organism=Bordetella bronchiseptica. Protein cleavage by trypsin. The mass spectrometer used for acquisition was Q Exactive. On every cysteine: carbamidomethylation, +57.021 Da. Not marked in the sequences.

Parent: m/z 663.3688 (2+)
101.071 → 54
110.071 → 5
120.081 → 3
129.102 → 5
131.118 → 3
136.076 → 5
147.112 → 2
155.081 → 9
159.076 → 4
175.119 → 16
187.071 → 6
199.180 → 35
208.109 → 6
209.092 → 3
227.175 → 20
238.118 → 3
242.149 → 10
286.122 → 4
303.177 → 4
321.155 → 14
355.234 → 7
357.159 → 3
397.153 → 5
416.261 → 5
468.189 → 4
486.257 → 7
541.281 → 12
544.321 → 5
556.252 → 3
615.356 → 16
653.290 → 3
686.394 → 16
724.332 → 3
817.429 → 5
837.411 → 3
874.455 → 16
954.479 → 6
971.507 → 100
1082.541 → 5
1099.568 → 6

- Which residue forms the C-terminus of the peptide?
  R (arginine).

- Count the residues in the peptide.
  Number of residues: 12.

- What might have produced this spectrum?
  {"ILQPGMAAQLQR": 0.99}

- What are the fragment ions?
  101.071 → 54 immonium Q
110.071 → 5 ?
120.081 → 3 ?
129.102 → 5 ?
131.118 → 3 ?
136.076 → 5 ?
147.112 → 2 ?
155.081 → 9 PG internal
159.076 → 4 ?
175.119 → 16 y1
187.071 → 6 ?
199.180 → 35 a2
208.109 → 6 ?
209.092 → 3 ?
227.175 → 20 b2
238.118 → 3 ?
242.149 → 10 LQ internal
286.122 → 4 PGM internal
303.177 → 4 y2
321.155 → 14 ?
355.234 → 7 b3
357.159 → 3 PGMA internal
397.153 → 5 ?
416.261 → 5 y3
468.189 → 4 ?
486.257 → 7 y9++
541.281 → 12 ?
544.321 → 5 y4
556.252 → 3 PGMAAQ internal
615.356 → 16 y5
653.290 → 3 ?
686.394 → 16 y6
724.332 → 3 ?
817.429 → 5 y7
837.411 → 3 ?
874.455 → 16 y8
954.479 → 6 y9-NH3
971.507 → 100 y9
1082.541 → 5 y10-NH3
1099.568 → 6 y10

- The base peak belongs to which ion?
  m/z 971.507 corresponds to y9, i.e. the last 9 residues (PGMAAQLQR), charge 1+.